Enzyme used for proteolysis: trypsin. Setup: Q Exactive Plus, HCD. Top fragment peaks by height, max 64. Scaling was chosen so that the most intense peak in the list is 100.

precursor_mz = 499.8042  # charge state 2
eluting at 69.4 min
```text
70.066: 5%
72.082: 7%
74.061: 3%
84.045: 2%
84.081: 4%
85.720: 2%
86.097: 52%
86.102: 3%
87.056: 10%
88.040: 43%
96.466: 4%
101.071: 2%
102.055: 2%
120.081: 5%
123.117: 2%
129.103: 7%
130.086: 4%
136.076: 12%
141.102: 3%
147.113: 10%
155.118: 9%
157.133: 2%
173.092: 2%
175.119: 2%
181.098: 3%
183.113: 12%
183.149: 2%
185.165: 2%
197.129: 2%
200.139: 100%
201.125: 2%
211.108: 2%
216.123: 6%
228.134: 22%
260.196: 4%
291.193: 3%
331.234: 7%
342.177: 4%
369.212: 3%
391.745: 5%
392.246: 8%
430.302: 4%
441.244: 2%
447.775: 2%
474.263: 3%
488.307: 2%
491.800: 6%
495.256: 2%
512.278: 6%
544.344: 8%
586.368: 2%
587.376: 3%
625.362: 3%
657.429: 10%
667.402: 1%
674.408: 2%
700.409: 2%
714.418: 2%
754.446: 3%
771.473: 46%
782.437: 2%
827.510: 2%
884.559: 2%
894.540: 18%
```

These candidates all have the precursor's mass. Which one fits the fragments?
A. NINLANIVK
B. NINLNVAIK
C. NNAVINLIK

Candidate B. Matched ions (b and y): 7 for A, 10 for B and 4 for C.

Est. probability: 99%
Annotation:
a2: 200.139
imm. L/I: 86.097
y7: 771.473
b2: 228.134
a1: 87.056
y6: 657.429
y1: 147.113
y5: 544.344
imm. V: 72.082
y1-H2O: 129.103
y3: 331.234
y1-NH3: 130.086
b3: 342.177
imm. K-NH3: 84.081
y2: 260.196
y4: 430.302
y7-NH3: 754.446
b2-NH3: 211.108
int(NLNV): 441.244
y8: 884.559